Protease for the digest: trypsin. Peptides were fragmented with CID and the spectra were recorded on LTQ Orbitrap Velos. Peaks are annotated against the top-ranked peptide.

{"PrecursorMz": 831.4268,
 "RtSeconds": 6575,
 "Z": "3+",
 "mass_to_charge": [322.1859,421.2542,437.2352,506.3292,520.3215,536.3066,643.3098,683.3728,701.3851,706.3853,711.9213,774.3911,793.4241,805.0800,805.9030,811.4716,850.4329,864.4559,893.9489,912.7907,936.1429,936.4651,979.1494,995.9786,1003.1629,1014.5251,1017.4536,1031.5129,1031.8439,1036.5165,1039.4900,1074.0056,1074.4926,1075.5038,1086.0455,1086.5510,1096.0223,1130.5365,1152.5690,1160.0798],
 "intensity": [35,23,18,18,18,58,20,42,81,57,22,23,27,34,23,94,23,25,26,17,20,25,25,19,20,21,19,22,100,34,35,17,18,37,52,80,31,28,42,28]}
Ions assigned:
y6	706.39
b9	1075.50
y2	322.19
y7	793.42
y8	864.46
y3	421.25
b5	643.31
y4	520.32
Ranking:
1) LVEWDPFSTPILTEASGQ[+0.9840]VVFR | 0.85
Molecular formula: C116H174N26O35
Calculated mass: 2491.2635 Da
Mass error: -2.0 ppm
Cleavages seen: 8 of 21